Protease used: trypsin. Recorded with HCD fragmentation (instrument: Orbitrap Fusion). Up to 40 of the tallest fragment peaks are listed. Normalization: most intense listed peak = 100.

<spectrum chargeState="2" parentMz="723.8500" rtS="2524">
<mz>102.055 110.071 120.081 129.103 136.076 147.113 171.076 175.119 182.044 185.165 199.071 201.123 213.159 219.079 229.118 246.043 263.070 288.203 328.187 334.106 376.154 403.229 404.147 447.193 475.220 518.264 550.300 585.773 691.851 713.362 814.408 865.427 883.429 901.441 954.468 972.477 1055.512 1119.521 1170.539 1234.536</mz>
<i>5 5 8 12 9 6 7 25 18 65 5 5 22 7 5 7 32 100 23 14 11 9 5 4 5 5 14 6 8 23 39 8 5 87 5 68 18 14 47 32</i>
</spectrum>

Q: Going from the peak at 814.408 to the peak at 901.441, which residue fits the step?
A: Delta = 87.033; match: serine (S) (residue mass 87.032).

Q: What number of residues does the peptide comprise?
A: 12 amino acid residues.

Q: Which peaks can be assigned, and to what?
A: immonium F = 120.081, immonium Y = 136.076, y1 = 175.119, a2 = 185.165, internal-LD-CO = 201.123, b2 = 213.159, internal-M[Oxidation]A = 219.079, internal-LD = 229.118, internal-DM[Oxidation] = 263.070, y2 = 288.203, b3 = 328.187, internal-DM[Oxidation]A = 334.106, internal-LDM[Oxidation] = 376.154, y3 = 403.229, internal-LDM[Oxidation]A = 447.193, b4 = 475.220, y4 = 550.300, p-CH4SO++ = 691.851, y5 = 713.362, y6 = 814.408, y7-H2O = 883.429, y7 = 901.441, y8-H2O = 954.468, y8 = 972.477, y9-CH4SO = 1055.512, y9 = 1119.521, y10-CH4SO = 1170.539, y10 = 1234.536

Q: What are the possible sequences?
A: VLDM[Oxidation]ASTYFDIR
Confidence: 99%
Not ruled out: none

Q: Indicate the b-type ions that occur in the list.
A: b2, b3 and b4.